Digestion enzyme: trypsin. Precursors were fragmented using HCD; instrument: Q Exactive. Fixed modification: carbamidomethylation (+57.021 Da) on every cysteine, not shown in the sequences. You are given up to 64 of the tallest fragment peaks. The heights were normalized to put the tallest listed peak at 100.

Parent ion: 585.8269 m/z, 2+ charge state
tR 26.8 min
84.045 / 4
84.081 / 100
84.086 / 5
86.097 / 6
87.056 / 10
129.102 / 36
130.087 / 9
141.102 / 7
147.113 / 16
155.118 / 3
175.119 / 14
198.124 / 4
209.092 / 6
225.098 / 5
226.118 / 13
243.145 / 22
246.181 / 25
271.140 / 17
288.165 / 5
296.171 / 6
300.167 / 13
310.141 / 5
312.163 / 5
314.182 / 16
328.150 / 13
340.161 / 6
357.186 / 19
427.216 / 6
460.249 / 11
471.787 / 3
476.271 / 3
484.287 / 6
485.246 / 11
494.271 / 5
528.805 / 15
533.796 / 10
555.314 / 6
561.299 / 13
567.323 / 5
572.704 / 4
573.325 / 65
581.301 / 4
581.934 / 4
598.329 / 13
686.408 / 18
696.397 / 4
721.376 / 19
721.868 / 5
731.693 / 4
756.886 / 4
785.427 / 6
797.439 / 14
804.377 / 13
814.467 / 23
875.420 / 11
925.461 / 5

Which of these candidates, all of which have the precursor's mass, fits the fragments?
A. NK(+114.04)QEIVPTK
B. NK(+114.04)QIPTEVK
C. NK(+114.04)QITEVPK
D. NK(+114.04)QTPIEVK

Answer: B (NK(+114.04)QIPTEVK).

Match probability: 99%
Matched peaks:
E-H2O immonium 84.045
K-NH3 immonium 84.081
L/I immonium 86.097
a1 87.056
y1-H2O 129.102
y1-NH3 130.087
y1 147.113
y2 246.181
PTE-H2O internal 310.141
PTE internal 328.150
b2-NH3 340.161
b2 357.186
PTEV internal 427.216
y4 476.271
K(+114.04)QI internal 484.287
b3 485.246
y8(2+) 528.805
y5-H2O 555.314
y5 573.325
b4-NH3 581.301
b4 598.329
y6 686.408
y7-NH3 797.439
y7 814.467